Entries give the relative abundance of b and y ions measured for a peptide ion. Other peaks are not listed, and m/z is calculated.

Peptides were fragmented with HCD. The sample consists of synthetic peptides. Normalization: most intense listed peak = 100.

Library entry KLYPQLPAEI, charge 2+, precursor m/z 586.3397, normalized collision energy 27
{132.1019, 32} = y1
{242.1863, 6} = b2
{261.1445, 10} = y2
{315.6841, 2} = b5++
{332.1816, 3} = y3
{372.2262, 7} = b6++
{405.2496, 45} = b3
{420.7525, 9} = b7++
{429.2344, 69} = y4
{456.2711, 2} = b8++
{520.7924, 6} = b9++
{542.3184, 12} = y5
{630.3610, 15} = b5
{670.3770, 2} = y6
{743.4450, 100} = b6
{767.4298, 32} = y7
{840.4978, 3} = b7
{911.5349, 48} = b8
{930.4931, 8} = y8
{1040.5775, 58} = b9

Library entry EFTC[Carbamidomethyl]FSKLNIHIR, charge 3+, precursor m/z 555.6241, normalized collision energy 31
{175.1190, 22} = y1
{213.1346, 13} = y3++
{269.6766, 6} = y4++
{277.1183, 16} = b2
{288.2030, 22} = y2
{326.6981, 6} = y5++
{378.1660, 3} = b3
{383.2401, 7} = y6++
{425.2619, 62} = y3
{447.2876, 20} = y7++
{490.8036, 60} = y8++
{538.3460, 26} = y4
{564.3378, 98} = y9++
{644.3531, 98} = y10++
{652.3889, 52} = y5
{694.8770, 100} = y11++
{765.4730, 39} = y6
{768.4112, 9} = y12++
{893.5679, 10} = y7
{980.6000, 18} = y8
{1127.6683, 8} = y9

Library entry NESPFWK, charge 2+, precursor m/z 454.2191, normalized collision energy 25
{147.1128, 16} = y1
{244.0928, 44} = b2
{289.1603, 13} = y4++
{331.1248, 7} = b3
{332.6763, 3} = y5++
{333.1921, 36} = y2
{480.2605, 11} = y3
{577.3133, 67} = y4
{664.3453, 100} = y5
{761.3253, 1} = b6
{793.3879, 16} = y6

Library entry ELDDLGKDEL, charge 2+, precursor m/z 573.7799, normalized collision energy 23
{132.1019, 33} = y1
{243.1339, 29} = b2
{261.1445, 2} = y2
{358.1609, 5} = b3
{376.1714, 3} = y3
{452.7166, 4} = y8++
{473.1878, 8} = b4
{504.2664, 7} = y4
{508.2326, 6} = b9++
{509.2586, 3} = y9++
{561.2878, 100} = y5
{586.2719, 8} = b5
{674.3719, 31} = y6
{771.3883, 2} = b7
{789.3989, 26} = y7
{886.4153, 9} = b8
{904.4258, 67} = y8
{1015.4578, 20} = b9
{1017.5099, 3} = y9

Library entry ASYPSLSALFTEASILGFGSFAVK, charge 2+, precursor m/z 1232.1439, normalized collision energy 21
{147.1128, 2} = y1
{246.1812, 4} = y2
{317.2183, 7} = y3
{464.2867, 4} = y4
{551.3188, 4} = y5
{608.3402, 18} = y6
{619.3086, 9} = b6
{706.3406, 4} = b7
{755.4086, 9} = y7
{777.3777, 7} = b8
{812.4301, 38} = y8
{890.4618, 13} = b9
{925.5142, 29} = y9
{1037.5303, 11} = b10
{1038.5983, 9} = y10
{1071.5778, 100} = y21++
{1125.6302, 20} = y11
{1138.5779, 4} = b11
{1153.1094, 27} = y22++
{1196.6674, 22} = y12
{1267.6205, 4} = b12
{1325.7100, 16} = y13
{1338.6576, 7} = b13
{1425.6897, 2} = b14
{1426.7577, 36} = y14
{1538.7737, 4} = b15
{1573.8260, 40} = y15
{1651.8578, 7} = b16
{1686.9102, 22} = y16
{1757.9473, 13} = y17
{1844.9792, 20} = y18
{1855.9476, 4} = b18

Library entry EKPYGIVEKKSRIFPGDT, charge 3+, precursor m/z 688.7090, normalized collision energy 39
{120.0655, 48} = y1
{235.0925, 19} = y2
{258.1448, 17} = b2
{355.1976, 6} = b3
{389.1667, 100} = y4
{536.2351, 13} = y5
{639.3461, 6} = y11++
{688.3665, 13} = b6
{688.8802, 6} = y12++
{773.9330, 10} = y14++
{787.4349, 10} = b7
{805.4203, 8} = y7
{855.4647, 10} = y15++
{892.4523, 40} = y8
{903.9911, 15} = y16++
{1020.5472, 46} = y9
{1148.6422, 33} = y10
{1259.6995, 10} = b11
{1277.6848, 42} = y11
{1376.7533, 40} = y12
{1489.8373, 4} = y13
{1546.8588, 15} = y14

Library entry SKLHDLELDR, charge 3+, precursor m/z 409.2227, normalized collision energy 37
{175.1190, 100} = y1
{216.1343, 8} = b2
{233.6423, 12} = b4++
{290.1459, 31} = y2
{291.1557, 18} = b5++
{329.2183, 2} = b3
{403.2299, 69} = y3
{449.2249, 32} = y7++
{466.2773, 8} = b4
{505.7669, 2} = y8++
{532.2725, 52} = y4
{581.3042, 14} = b5
{645.3566, 44} = y5
{760.3835, 57} = y6
{897.4424, 8} = y7

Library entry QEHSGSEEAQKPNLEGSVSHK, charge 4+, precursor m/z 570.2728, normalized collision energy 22
{307.6665, 25} = y6++
{442.6727, 50} = b8++
{478.1912, 25} = b9++
{614.3256, 100} = y6
{662.3544, 25} = y12++
{697.8730, 75} = y13++
{711.8159, 50} = b13++
{762.3943, 50} = y14++
{768.3578, 50} = b14++

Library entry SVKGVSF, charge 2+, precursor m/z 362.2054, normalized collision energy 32
{166.0863, 100} = y1
{187.1077, 14} = b2
{253.1183, 28} = y2
{315.2027, 3} = b3
{372.2242, 43} = b4
{471.2926, 16} = b5
{537.3031, 32} = y5
{558.3246, 7} = b6
{636.3715, 2} = y6

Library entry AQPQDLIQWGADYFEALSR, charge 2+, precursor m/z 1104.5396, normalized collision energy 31
{175.1190, 15} = y1
{200.1030, 18} = b2
{262.1510, 15} = y2
{375.2350, 5} = y3
{446.2722, 20} = y4
{575.3148, 8} = y5
{653.3253, 7} = b6
{722.3832, 18} = y6
{766.4094, 14} = b7
{885.4465, 45} = y7
{1000.4734, 20} = y8
{1004.9918, 31} = y17++
{1071.5105, 18} = y9
{1128.5320, 100} = y10
{1314.6113, 81} = y11
{1442.6699, 56} = y12
{1555.7540, 17} = y13

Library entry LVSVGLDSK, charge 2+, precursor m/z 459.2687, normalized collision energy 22
{213.1598, 41} = b2
{234.1448, 5} = y2
{300.1918, 4} = b3
{349.1718, 2} = y3
{353.1925, 2} = y7++
{402.7267, 1} = y8++
{462.2558, 1} = y4
{519.2773, 13} = y5
{618.3457, 6} = y6
{705.3777, 100} = y7
{804.4462, 6} = y8

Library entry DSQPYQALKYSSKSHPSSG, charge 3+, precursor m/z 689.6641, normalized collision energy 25
{203.0663, 5} = b2
{331.1248, 3} = b3
{347.1561, 10} = y4
{582.7858, 5} = y11++
{674.8464, 3} = y13++
{738.8757, 3} = y14++
{860.9181, 11} = b15++
{868.9338, 100} = y16++
{932.9630, 3} = y17++
{1036.4694, 3} = y10
{1164.5643, 2} = y11

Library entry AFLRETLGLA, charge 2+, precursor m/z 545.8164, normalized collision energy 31
{203.1390, 11} = y2
{219.1128, 4} = b2
{260.1605, 3} = y3
{444.7505, 3} = b8++
{488.2980, 3} = b4
{617.3406, 1} = b5
{718.3882, 7} = b6
{759.4359, 4} = y7
{831.4723, 16} = b7
{872.5200, 9} = y8
{888.4938, 100} = b8
{1001.5778, 9} = b9

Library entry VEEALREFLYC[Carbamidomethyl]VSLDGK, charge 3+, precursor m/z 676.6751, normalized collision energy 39
{147.1128, 26} = y1
{204.1343, 82} = y2
{229.1183, 40} = b2
{319.1612, 100} = y3
{358.1609, 7} = b3
{429.1980, 4} = b4
{432.2453, 22} = y4
{519.2773, 44} = y5
{618.3457, 19} = y6
{698.3832, 5} = b6
{778.3763, 20} = y7
{800.4136, 3} = y13++
{827.4258, 22} = b7
{900.4535, 5} = y15++
{941.4397, 8} = y8
{974.4942, 27} = b8
{1087.5782, 21} = b9
{1250.6416, 8} = b10
{1596.7727, 8} = b13